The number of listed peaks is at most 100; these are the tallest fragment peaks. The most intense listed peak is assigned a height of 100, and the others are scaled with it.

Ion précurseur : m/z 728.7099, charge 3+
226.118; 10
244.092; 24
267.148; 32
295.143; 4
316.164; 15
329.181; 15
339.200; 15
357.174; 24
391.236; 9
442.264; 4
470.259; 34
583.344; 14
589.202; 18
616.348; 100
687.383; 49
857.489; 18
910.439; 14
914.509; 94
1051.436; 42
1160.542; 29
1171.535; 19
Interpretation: AGDILLC[Carbamidomethyl]QGAGDVGGLAPQLMK (tentative, 45%) or AGDILIC[Carbamidomethyl]QGAGDVGGLAPQLMK (tentative, 45%)
These differ only by I and L, which have the same mass.
Neutral mass: 2183.108 Da
Fragment ions, assuming the first:
int(PQ) 226.12
b3 244.09
a4 329.18
int(PQL) 339.20
b4 357.17
y3 391.24
a5 442.26
b5 470.26
b6 583.34
y5 616.35
y6 687.38
y8 857.49
b9-18 910.44
y9 914.51
b12 1171.54

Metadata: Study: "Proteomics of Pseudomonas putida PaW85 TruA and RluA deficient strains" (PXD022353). The sample was sourced from Pseudomonas putida KT2440. Digestion of the proteins employed trypsin. Measurements were performed with LTQ Orbitrap XL as the instrument.